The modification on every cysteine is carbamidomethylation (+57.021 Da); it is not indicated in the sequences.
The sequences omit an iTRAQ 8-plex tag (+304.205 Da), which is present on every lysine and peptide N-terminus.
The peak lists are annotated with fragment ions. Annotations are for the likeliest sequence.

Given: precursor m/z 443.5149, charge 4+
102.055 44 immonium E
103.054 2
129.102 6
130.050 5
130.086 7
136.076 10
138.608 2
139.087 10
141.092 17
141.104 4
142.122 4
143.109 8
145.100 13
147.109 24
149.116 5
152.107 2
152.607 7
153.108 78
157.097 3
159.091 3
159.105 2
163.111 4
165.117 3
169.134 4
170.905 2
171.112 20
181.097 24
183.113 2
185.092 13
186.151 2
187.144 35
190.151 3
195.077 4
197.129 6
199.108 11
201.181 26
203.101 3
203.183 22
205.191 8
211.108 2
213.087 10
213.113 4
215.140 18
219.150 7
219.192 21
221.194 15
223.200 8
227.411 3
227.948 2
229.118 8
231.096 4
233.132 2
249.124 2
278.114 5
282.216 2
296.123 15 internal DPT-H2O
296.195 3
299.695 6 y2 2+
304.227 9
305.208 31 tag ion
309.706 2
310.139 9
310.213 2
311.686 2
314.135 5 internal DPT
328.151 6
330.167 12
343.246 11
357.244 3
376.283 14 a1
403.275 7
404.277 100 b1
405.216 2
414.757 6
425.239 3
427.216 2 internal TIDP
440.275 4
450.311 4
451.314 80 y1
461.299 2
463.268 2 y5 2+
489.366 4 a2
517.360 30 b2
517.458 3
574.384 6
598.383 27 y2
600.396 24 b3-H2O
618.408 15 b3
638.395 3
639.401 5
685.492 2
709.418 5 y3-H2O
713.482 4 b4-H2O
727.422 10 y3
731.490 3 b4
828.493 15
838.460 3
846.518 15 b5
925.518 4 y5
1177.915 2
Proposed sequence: VLTIDPTEFK
Confidence: firm
Molecular formula: C68[13C]14H135N17[15N]2O23
Precursor error: -4.7 ppm
Bond coverage: 8 of 9
Measured neutral mass: 1770.030 Da
Residues the ladder does not order: P6-T7

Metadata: The analysed material came from Capra hircus. Sample conditions: strain: Anhui white goat; material: ovary; itraq mix: prepubertal and pubertal ovaries. The enzyme used for digestion was trypsin. Which instrument? Q Exactive HF.